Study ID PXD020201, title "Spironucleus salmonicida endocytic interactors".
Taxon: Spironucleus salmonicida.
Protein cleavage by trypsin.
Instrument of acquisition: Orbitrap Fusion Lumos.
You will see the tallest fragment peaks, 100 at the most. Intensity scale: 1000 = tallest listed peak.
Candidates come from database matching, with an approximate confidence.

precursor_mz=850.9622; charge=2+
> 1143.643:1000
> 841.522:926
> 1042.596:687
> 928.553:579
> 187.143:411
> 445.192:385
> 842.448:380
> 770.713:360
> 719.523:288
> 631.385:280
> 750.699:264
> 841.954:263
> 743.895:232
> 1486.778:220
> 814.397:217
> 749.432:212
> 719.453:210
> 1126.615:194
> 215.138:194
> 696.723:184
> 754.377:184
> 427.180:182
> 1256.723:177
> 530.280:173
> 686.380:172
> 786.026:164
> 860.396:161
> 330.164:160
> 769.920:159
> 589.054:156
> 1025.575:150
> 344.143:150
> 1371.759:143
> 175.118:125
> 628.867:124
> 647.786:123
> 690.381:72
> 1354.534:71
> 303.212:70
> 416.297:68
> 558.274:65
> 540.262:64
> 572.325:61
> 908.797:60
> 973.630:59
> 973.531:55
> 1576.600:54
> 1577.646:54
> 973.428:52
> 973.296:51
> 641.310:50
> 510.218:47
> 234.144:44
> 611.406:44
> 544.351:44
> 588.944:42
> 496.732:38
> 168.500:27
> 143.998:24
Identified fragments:
175.118: y1
187.143: a2
215.138: b2
303.212: y2
330.164: b3
344.143: internal LDD
416.297: y3
427.180: b4-H2O
445.192: b4
530.280: a5
540.262: b5-H2O
544.351: y4
558.274: b5
572.325: y10 2+
628.867: y11 2+
631.385: y5
641.310: b6-H2O
686.380: y12 2+
743.895: y13 2+
841.522: y7
841.954: parent-H2O 2+
842.448: parent-NH3 2+
860.396: b8
928.553: y8
1025.575: y9-NH3
1042.596: y9
1126.615: y10-NH3
1143.643: y10
1256.723: y11
1371.759: y12
1486.778: y13
Ranked matches:
1) TLDDLTNSPISQLKR - 99%
Modified residues: none
Formula: C72H125N21O26
Mass error: -0.4 ppm
Backbone bonds with an ion: 12 of 14
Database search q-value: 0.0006
Protein match: Clathrin heavy chain (SS50377_14164, V6LQ88)
Protein positions: 1705-1719
Organism: Spironucleus salmonicida
Measured neutral mass: 1699.910 Da
Order not fixed by the main ion series: T1-L2, P9-I10